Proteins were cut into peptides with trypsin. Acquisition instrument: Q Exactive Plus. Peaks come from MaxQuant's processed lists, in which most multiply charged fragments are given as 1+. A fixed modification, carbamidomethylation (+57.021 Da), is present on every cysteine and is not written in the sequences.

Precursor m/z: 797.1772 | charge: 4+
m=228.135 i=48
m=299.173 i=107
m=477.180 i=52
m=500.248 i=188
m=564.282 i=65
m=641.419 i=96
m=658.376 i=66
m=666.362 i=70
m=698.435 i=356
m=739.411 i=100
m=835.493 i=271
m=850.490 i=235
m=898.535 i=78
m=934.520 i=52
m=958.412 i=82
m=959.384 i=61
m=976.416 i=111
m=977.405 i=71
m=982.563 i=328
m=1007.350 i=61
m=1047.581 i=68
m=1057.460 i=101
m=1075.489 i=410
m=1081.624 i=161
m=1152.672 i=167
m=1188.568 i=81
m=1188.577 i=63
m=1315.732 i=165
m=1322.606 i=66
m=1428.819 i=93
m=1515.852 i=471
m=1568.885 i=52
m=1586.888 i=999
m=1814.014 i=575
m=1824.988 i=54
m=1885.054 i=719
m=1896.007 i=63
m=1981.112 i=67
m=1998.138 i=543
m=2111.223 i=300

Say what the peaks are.
  641.419 y6+
  698.435 y7+
  835.493 y8+
  982.563 y9+
  1081.624 y10+
  1152.672 y11+
  1315.732 y12+
  658.376 y12++
  1428.819 y13+
  1515.852 y14+
  1586.888 y15+
  850.490 y16++
  1814.014 y17+
  1885.054 y18+
  1998.138 y19+
  2111.223 y20+
  500.248 b5+
  976.416 b9+
  1075.489 b10+
  1188.568 b11+
  1568.885 y15-H2O+
  934.520 y18-NH3++
  1981.112 y19-NH3+
  958.412 b9-H2O+
  228.135 internal NI
  299.173 internal LAN
  477.180 internal CTSQ

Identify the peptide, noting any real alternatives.
ANSNICTSQVLLANIASLYAVFHGPAGLKR
Estimated confidence: near certain, 99%

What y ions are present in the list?
y6, y7, y8, y9, y10, y11, y12, y13, y14, y15, y16, y17, y18, y19 and y20.

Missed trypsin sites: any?
Cleavage was missed after K29, for a total of 1.

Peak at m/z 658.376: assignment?
Identity of m/z 658.376: y12++ - the last 12 residues (YAVFHGPAGLKR), charge 2+.

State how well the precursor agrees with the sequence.
Computed m/z 797.1777, giving -0.6 ppm error.